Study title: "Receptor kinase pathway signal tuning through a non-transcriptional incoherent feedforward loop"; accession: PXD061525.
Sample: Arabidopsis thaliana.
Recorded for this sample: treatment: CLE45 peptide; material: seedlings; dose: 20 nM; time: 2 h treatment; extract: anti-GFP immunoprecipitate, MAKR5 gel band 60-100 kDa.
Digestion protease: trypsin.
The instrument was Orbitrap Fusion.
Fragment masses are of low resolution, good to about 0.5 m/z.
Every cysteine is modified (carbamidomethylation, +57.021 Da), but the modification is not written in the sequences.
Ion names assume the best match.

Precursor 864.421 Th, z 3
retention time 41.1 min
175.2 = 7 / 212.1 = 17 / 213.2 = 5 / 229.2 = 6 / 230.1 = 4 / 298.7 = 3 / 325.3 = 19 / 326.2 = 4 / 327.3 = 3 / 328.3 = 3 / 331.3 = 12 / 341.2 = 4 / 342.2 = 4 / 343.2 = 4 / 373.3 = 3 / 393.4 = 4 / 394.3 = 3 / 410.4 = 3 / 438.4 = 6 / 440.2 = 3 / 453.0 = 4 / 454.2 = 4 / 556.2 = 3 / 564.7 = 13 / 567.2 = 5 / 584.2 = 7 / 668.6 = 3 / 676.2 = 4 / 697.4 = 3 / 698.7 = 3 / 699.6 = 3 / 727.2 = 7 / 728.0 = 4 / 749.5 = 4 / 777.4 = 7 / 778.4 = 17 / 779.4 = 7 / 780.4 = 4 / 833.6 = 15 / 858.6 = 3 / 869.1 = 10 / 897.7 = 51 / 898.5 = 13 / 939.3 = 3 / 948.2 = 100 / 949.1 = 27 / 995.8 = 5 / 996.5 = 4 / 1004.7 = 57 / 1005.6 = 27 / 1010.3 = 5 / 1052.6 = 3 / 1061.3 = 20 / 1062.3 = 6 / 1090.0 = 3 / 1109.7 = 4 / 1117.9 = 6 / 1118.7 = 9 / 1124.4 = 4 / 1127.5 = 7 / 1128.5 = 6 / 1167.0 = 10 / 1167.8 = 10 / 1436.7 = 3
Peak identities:
948.2 y(18)++
1004.7 y(19)++
897.7 y(17)++
1061.3 y(20)++
778.4 y(6)
833.6 y(15)++
564.7 y(9)++
331.3 y(2)
869.1 y(16)++
1167.0 y(22)++
779.4 y(6) isotope
584.2 b(6)
1127.5 y(9)
175.2 y(1)
1128.5 y(9) isotope
567.2 b(6)-NH3
454.2 b(5)-NH3
697.4 b(7)
Suggested sequence: GSDPNLLTGAIVGGPDAYDNFADRR
P(correct): 99%
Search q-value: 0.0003 | Order not shown by the fragments: G1-D3, P4-N5, I11-D16, A17-D19, N20-D23